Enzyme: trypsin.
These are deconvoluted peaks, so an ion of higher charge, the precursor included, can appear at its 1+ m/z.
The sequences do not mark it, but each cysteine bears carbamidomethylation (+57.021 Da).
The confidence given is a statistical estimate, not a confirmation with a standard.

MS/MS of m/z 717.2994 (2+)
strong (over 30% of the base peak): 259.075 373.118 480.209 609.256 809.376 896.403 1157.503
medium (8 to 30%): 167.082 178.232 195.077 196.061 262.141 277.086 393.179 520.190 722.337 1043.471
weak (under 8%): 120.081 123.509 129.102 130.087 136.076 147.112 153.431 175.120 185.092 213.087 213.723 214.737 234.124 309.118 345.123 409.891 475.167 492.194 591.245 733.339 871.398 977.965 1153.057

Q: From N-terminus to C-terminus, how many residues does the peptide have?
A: It has 12 residues.

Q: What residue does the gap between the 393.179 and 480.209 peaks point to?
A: They sit 87.030 apart, and that matches serine (S) (residue mass 87.032).

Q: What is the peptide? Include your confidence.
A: EM[+15.9949]NFSSIESMDK [very strong, 99%]

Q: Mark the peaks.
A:
120.081,imm(F)
129.102,y_1-H2O
130.087,y_1-NH3
147.112,y_1
213.087,b_2-CH4SO
259.075,b_2-H2O
262.141,y_2
277.086,b_2
373.118,b_3-H2O
393.179,y_3
480.209,y_4
520.190,b_4-H2O
591.245,y_5-H2O
609.256,y_5
722.337,y_6
809.376,y_7
896.403,y_8
1043.471,y_9
1157.503,y_10

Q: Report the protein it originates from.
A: Probable cGMP 3',5'-cyclic phosphodiesterase subunit delta (LOC113507670, A0A7E5X1M8, Trichoplusia ni), residues 69 to 80.

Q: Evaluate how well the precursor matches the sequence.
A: The calculated m/z comes out at 717.2998, for an error of -0.5 ppm.

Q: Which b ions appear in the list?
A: b2.